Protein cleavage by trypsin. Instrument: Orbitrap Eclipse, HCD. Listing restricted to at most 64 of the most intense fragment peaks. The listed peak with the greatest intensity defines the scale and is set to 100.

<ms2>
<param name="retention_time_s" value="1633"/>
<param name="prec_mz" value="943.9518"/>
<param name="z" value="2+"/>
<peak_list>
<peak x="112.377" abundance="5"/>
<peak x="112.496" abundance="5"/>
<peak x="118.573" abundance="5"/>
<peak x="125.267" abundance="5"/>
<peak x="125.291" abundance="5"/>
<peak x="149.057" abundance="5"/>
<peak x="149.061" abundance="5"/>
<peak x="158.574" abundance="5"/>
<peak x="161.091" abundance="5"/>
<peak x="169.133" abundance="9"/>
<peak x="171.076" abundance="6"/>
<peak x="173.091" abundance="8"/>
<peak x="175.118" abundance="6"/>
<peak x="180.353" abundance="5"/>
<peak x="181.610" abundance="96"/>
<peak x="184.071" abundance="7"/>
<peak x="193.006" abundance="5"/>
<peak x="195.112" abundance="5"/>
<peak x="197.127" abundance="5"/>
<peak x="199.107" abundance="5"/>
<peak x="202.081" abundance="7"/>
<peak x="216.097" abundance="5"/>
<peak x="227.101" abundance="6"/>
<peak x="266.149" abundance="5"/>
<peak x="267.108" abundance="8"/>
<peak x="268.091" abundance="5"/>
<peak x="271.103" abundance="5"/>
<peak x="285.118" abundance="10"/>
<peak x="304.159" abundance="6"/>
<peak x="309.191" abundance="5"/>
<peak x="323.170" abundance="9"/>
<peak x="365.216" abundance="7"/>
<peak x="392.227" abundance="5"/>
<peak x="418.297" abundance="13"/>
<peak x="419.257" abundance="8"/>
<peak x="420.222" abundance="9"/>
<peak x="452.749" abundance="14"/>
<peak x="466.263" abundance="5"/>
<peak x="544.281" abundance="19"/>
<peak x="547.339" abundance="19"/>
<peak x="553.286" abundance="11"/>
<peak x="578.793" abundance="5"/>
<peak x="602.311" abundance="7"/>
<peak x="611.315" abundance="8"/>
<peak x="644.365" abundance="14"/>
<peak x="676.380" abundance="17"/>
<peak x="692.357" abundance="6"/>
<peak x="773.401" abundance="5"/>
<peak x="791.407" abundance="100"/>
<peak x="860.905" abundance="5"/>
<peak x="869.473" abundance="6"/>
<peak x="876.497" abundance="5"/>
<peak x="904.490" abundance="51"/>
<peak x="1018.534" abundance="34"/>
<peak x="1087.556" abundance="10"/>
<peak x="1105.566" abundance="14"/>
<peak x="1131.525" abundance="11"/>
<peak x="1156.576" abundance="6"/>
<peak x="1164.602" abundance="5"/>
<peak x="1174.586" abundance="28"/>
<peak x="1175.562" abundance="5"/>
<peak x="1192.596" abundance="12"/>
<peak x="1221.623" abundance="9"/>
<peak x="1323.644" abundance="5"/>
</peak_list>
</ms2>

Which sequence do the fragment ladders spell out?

From precursor m/z 943.9518 and charge 2+, the neutral mass comes to 1885.889 Da.

From the N-terminus, the b series, with one proton (1.007) as its origin:
b1 418.297: +417.290 = L/I with the terminal +304.21
b2 547.339: +129.042 = E
b3 676.380: +129.041 = E
b4 791.407: +115.027 = D
b5 904.490: +113.083 = L/I
b6 1018.534: +114.044 = N
b7 1105.566: +87.032 = S
b8 1192.596: +87.030 = S
b9 1323.644: +131.048 = M
Last b -> MH+ - H2O (whole peptide): 545.24 = unidentified residues

Putting the steps together: (tmtpro)-LEEDLNSSM[gap 545.24]. This is not a full sequence. L = Leu or Ile.

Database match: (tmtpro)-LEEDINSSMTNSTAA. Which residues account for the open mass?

The gap of 545.24 is TNSTAA, calculated 545.245.
Its calculated mass is 1885.890 Da, and the precursor gives 1885.889.

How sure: very high
Ions assigned: 161.091 is y2; 173.091 is internal TA; 184.071 is internal NS-H2O; 202.081 is internal NS; 216.097 is internal TN; 418.297 is b1; 547.339 is b2; 676.380 is b3; 773.401 is b4-H2O; 791.407 is b4; 876.497 is a5; 904.490 is b5; 1018.534 is b6; 1087.556 is b7-H2O; 1105.566 is b7; 1164.602 is a8; 1174.586 is b8-H2O; 1175.562 is b8-NH3; 1192.596 is b8; 1323.644 is b9